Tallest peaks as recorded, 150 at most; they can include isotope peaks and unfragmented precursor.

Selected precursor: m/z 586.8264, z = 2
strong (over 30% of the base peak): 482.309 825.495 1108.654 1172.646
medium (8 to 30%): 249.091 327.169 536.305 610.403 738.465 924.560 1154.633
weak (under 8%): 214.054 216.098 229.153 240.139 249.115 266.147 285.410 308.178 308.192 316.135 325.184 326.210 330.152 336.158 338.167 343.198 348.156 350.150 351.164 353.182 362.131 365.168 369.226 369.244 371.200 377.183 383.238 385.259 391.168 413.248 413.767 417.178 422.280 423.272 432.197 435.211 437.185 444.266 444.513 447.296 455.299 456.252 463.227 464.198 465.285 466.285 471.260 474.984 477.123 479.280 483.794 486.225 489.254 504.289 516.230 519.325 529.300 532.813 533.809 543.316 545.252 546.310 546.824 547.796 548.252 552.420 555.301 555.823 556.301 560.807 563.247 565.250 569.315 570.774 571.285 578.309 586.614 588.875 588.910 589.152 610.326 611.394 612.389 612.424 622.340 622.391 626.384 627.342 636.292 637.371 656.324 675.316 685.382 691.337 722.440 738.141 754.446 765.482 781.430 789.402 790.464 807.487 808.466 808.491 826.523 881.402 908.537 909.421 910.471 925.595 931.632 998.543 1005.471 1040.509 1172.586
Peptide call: TM(+15.99)VSQKPPIR - 0.99
Precursor mass error: -0.1 ppm; Protein match: Phenylalanine--tRNA ligase alpha subunit (pheS, B8H307); Residues: 182-191; Organism: Caulobacter vibrioides; Precursor neutral mass: 1171.638 Da
Fragment assignments:
| m/z | ion |
|---|---|
| 216.098 | internal SQ |
| 249.091 | b2 |
| 330.152 | b3-H2O |
| 348.156 | b3 |
| 385.259 | y3 |
| 413.248 | y7 2+ |
| 417.178 | b4-H2O |
| 465.285 | y4-NH3 |
| 466.285 | y4-NH3 13C |
| 482.309 | y4 |
| 536.305 | y9 2+ |
| 563.247 | b5 |
| 578.309 | parent-NH3 2+ |
| 610.403 | y5 |
| 627.342 | b6-CH4SO |
| 691.337 | b6 |
| 738.465 | y6 |
| 807.487 | y7-H2O |
| 808.466 | y7-NH3 |
| 808.491 | y7-H2O 13C |
| 825.495 | y7 |
| 924.560 | y8 |
| 998.543 | b9 |
| 1172.646 | parent |

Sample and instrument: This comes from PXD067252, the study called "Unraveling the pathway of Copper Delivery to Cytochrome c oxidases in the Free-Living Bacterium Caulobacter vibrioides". Sample from Caulobacter vibrioides NA1000. Recorded for this sample: strain: NA1000; material: whole cells. Protease for the digest: trypsin. Recorded on timsTOF Pro.